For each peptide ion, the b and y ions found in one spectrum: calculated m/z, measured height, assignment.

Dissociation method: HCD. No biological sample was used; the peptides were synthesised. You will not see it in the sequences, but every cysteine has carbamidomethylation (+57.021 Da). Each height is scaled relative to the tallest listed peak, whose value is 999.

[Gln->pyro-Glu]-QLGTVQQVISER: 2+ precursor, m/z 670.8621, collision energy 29
pk 175.119 110 y1
pk 225.123 40 b2
pk 282.145 20 b3
pk 304.162 70 y2
pk 383.193 480 b4
pk 391.194 709 y3
pk 430.235 40 y7^2
pk 479.769 40 y8^2
pk 482.261 200 b5
pk 504.278 509 y4
pk 558.804 10 y10^2
pk 603.346 320 y5
pk 610.320 70 b6
pk 731.405 519 y6
pk 738.378 150 b7
pk 837.446 150 b8
pk 859.463 999 y7
pk 958.532 230 y8

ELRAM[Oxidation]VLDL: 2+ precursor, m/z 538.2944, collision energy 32
pk 132.102 380 y1
pk 243.134 20 b2
pk 247.129 609 y2
pk 309.157 140 b5^2
pk 358.692 80 b6^2
pk 360.213 30 y3
pk 399.235 50 b3
pk 470.272 30 b4
pk 472.747 20 b8^2
pk 617.308 470 b5
pk 716.376 999 b6
pk 829.460 559 b7
pk 833.455 30 y7
pk 944.487 500 b8

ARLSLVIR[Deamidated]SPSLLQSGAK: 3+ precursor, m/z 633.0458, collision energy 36
pk 147.113 50 y1
pk 218.150 20 y2
pk 228.146 10 b2
pk 271.176 70 b5^2
pk 275.171 40 y3
pk 320.711 20 b6^2
pk 362.203 180 y4
pk 377.253 10 b7^2
pk 428.262 20 b4
pk 450.761 250 y9^2
pk 490.262 150 y5
pk 494.277 30 y10^2
pk 541.346 340 b5
pk 603.346 290 y6
pk 640.414 999 b6
pk 716.430 170 y7
pk 753.498 420 b7
pk 803.462 280 y8
pk 900.515 529 y9
pk 910.583 50 b8
pk 987.547 300 y10
pk 997.615 70 b9

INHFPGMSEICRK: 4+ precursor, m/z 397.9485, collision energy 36
pk 147.113 180 y1
pk 228.134 40 b2
pk 232.126 30 y3^2
pk 288.668 220 y4^2
pk 303.214 130 y2
pk 353.189 30 y5^2
pk 365.193 849 b3
pk 396.705 260 y6^2
pk 462.225 70 y7^2
pk 463.245 899 y3
pk 490.736 150 y8^2
pk 512.262 140 b4
pk 539.263 220 y9^2
pk 576.329 929 y4
pk 666.336 30 b6
pk 705.371 440 y5
pk 792.403 999 y6
pk 923.444 160 y7
pk 980.465 400 y8
pk 1077.518 30 y9